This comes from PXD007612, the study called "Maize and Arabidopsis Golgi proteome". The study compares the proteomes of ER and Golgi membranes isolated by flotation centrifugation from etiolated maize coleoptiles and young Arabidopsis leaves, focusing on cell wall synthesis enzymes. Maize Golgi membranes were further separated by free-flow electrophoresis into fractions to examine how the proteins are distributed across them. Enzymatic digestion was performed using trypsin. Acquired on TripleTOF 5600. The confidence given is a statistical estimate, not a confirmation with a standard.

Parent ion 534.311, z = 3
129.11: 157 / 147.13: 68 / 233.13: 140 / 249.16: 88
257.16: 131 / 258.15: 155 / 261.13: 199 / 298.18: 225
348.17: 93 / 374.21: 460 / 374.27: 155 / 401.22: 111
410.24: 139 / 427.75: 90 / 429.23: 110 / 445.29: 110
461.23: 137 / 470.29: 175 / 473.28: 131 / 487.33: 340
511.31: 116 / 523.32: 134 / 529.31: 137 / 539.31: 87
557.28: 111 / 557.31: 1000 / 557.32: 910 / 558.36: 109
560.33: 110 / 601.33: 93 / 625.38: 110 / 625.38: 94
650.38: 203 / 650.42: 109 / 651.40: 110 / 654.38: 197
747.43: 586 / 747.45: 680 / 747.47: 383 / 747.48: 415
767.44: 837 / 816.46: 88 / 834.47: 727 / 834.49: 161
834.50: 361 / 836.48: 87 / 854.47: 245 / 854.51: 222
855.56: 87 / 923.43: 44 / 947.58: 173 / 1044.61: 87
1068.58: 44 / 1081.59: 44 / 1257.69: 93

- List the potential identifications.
  1. KPSPFPLSPYLVQK - 99%

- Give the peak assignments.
  487.33 y4
650.38 y5 +Y
747.45 y6 +P
374.21 y6^2
834.47 y7 +S
947.58 y8 +L
1044.61 y9 +P
410.24 b4
557.31 b5 +F
654.38 b6 +P
767.44 b7 +L
854.47 b8 +S
427.75 b8^2
257.16 y2-H2O
258.15 y2-NH3
470.29 y4-NH3
816.46 y7-H2O
539.31 b5-H2O
836.48 b8-H2O
529.31 a5
461.23 internal-LSPY
473.28 internal-PYLV
601.33 internal-PYLVQ

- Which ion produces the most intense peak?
  mz=557.31; ion=b5; description=the first 5 residues (KPSPF), charge 1+